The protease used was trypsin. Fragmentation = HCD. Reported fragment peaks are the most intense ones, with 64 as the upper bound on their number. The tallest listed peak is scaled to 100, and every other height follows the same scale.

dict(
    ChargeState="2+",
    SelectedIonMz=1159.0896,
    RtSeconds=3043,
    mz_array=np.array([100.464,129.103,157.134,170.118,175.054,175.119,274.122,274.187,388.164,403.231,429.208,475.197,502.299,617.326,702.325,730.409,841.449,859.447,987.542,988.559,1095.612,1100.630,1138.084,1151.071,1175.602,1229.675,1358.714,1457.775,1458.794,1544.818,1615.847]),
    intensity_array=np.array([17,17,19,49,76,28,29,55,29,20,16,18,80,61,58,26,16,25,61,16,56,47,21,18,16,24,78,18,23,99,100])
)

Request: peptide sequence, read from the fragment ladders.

Precursor m/z = 1159.0896, charge = 2+, neutral mass = 2316.165 Da.

Take water plus a proton (19.018) as the start and read the y series from the C-terminus:
y1 175.119: +156.101 = R
y2 274.187: +99.068 = V
y3 403.231: +129.044 = E
y4 502.299: +99.068 = V
y5 617.326: +115.027 = D
y6 730.409: +113.083 = L/I
y7 859.447: +129.038 = E
y8 987.542: +128.095 = K
y9 1100.630: +113.088 = L/I
y10 1229.675: +129.045 = E
y11 1358.714: +129.039 = E
y12 1457.775: +99.061 = V
y13 1544.818: +87.043 = S
y14 1615.847: +71.029 = A
Final y -> MH+: 701.32 = a gap, left open

The b series is read from the N-terminus and starts from a proton (1.007):
b? 175.054: +174.047 = a mass that would fit S + S
b? 274.122: +99.068 = V
b? 388.164: +114.042 = N
b? 475.197: +87.033 = S
b? 702.325: +227.128 = a gap that may be A + R, or L/I + N, or Q + V (this step gives no order)

What the steps support is [174.047 Da]VNS[227.128 Da]ASVEELKELDVEVR; they leave the rest open. Each L may be isoleucine.

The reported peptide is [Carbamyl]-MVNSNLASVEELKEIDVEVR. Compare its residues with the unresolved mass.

Gap 174.047 -> [Carbamyl]-M (174.046)
Gap 227.128 -> NL (227.127)
Whole peptide: calculated 2316.163 Da, measured 2316.165.

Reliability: very likely, 90%
Ion assignments: b(1) 175.054; y(1) 175.119; b(2) 274.122; y(2) 274.187; b(3) 388.164; y(3) 403.231; NSNL internal 429.208; b(4) 475.197; y(4) 502.299; y(5) 617.326; b(6) 702.325; y(6) 730.409; y(7)-H2O 841.449; y(7) 859.447; y(8) 987.542; y(9) 1100.630; y(10) 1229.675; y(11) 1358.714; y(12) 1457.775; y(13) 1544.818; y(14) 1615.847